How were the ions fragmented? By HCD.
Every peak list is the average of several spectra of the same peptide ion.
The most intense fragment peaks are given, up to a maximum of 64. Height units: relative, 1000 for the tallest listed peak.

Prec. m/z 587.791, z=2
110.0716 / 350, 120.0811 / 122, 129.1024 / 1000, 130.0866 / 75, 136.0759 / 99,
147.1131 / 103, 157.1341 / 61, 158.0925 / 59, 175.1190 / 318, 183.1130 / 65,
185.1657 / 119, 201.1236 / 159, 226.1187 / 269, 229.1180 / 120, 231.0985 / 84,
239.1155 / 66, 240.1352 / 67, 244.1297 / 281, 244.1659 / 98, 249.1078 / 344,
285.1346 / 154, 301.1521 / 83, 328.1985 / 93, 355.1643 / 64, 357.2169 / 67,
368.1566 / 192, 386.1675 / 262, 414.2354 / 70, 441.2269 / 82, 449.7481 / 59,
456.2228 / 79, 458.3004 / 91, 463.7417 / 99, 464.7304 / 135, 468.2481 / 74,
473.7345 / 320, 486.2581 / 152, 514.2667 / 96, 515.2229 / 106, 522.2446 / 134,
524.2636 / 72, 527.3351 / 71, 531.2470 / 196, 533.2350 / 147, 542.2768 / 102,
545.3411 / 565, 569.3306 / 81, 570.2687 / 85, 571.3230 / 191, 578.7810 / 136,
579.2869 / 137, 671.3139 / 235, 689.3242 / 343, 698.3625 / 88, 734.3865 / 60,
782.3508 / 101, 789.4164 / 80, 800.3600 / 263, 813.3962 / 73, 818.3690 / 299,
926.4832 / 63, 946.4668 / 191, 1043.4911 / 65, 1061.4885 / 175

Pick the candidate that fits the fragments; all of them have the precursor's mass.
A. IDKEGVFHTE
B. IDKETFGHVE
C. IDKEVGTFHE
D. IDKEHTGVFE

Choice A, IDKEGVFHTE.

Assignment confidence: 0.99
Peak assignments: 249.1078 y(2); 386.1675 y(3); 533.2350 y(4); 689.3242 y(6); 818.3690 y(7); 946.4668 y(8); 473.7345 y(8)++; 1061.4885 y(9); 531.2470 y(9)++; 229.1180 b(2); 357.2169 b(3); 486.2581 b(4); 789.4164 b(7); 926.4832 b(8); 463.7417 b(8)++; 514.2667 b(9)++; 231.0985 y(2)-H2O; 368.1566 y(3)-H2O; 515.2229 y(4)-H2O; 671.3139 y(6)-H2O; 800.3600 y(7)-H2O; 464.7304 y(8)-H2O++; 1043.4911 y(9)-H2O; 522.2446 y(9)-H2O++; 468.2481 b(4)-H2O; 201.1236 a(2); 578.7810 parent-H2O++; 579.2869 parent-NH3++; 239.1155 internal HT; 244.1297 internal DK; 285.1346 internal FH; 414.2354 internal KEGV; 441.2269 internal GVFH; 110.0716 Imm-H; 120.0811 Imm-F